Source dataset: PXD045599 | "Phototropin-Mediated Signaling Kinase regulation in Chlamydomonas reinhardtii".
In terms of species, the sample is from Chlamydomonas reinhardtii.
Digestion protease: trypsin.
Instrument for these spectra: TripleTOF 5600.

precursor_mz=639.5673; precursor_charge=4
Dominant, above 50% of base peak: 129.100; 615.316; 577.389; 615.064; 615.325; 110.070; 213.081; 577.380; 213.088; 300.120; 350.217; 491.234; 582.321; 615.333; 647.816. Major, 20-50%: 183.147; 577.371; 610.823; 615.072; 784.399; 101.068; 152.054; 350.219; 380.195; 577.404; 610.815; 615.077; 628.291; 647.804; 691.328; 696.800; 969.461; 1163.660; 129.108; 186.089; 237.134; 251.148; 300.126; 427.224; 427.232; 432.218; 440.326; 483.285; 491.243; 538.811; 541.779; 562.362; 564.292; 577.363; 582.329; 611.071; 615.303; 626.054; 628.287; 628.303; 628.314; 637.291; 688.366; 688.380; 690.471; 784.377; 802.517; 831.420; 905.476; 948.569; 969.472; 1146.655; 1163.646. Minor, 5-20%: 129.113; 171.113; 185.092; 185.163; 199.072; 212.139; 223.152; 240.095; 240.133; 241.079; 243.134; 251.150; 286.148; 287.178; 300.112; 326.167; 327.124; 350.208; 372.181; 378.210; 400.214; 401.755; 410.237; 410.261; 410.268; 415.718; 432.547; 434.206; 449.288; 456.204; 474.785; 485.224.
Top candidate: KVLVHIEEQSPDIGQGVHGM(+15.99)GT(+79.97)K, secure
Molecular formula: C106H176N31O38PS
Calculated monoisotopic mass: 2554.2251 Da
Mass error: +5.9 ppm
Matched intensity: 29%
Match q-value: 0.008
Taxon: Chlamydomonas reinhardtii
Precursor neutral mass: 2554.240 Da
Order not shown by the fragments: K1-V4, P11-D12, I13-K23
Peaks accounted for:
mz,ion
696.800,y13^2
440.326,b4
577.380,b5 +H
690.471,b6 +I
410.261,b7^2 +E
948.569,b8 +E
474.785,b8^2
538.811,b9^2 +Q
1163.646,b10 +S
582.321,b10^2
688.366,b12^2 +PD
434.206,y4-H3PO4
491.234,y5-H3PO4
628.287,y6-H3PO4
784.377,y8-H3PO4
969.461,y10-H3PO4
485.224,y10-H3PO4^2
541.779,y11-H3PO4^2
647.816,y13-H3PO4^2
691.328,y14-H3PO4^2
615.072,parent-H3PO4^4
300.120,int(SPD)
350.219,int(LVH)
372.181,int(IEE)
380.195,int(HIE)
449.288,int(VLVH)
110.070,imm(H)